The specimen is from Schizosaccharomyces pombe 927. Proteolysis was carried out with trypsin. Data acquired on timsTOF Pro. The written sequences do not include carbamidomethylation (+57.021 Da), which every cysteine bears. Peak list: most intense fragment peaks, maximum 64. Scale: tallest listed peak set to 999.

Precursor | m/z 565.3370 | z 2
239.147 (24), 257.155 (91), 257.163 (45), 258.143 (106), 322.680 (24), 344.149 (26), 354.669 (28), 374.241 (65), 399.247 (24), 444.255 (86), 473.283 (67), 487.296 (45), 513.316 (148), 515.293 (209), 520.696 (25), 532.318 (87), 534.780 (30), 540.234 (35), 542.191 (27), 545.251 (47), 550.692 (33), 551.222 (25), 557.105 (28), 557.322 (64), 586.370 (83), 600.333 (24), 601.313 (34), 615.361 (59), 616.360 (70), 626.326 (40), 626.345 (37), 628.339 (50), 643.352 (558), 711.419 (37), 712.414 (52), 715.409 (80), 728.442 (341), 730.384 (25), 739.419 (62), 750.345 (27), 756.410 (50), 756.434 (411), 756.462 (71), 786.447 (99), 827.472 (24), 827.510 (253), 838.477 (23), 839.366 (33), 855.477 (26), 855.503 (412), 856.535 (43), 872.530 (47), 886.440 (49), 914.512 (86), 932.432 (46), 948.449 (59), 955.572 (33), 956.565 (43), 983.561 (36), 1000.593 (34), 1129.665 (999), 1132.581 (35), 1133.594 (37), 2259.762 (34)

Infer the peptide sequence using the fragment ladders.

With m/z 565.3370 and charge 2+, the precursor has a neutral mass of 1128.659 Da.

Starting from a proton (1.007), the b series reads from the N-terminus:
b? 444.255: +443.248 = a stretch of undetermined residues
b? 515.293: +71.038 = A
b? 643.352: +128.059 = Q
b? 756.434: +113.082 = L/I
b? 855.503: +99.069 = V
b? 983.561: +128.058 = Q
How far from the last b ion to MH+ minus water? 128.10 = K

Together the steps give {443.248}AQLVQK, with each open stretch written as its mass. L = Leu or Ile.

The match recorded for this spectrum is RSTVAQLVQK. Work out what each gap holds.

RSTV accounts for the 443.248 gap (calc. 443.249).
The whole peptide comes to 1128.662 Da, against 1128.659 measured.

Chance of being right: 99%
Labelled peaks: y2-18 257.163, y2-17 258.143, y3 374.241, b4 444.255, a5 487.296, b5 515.293, a6 615.361, b6-17 626.326, b6 643.352, a7 728.442, b7 756.434, a8 827.510, b8-17 838.477, b8 855.503, a9 955.572, b9 983.561, p 1129.665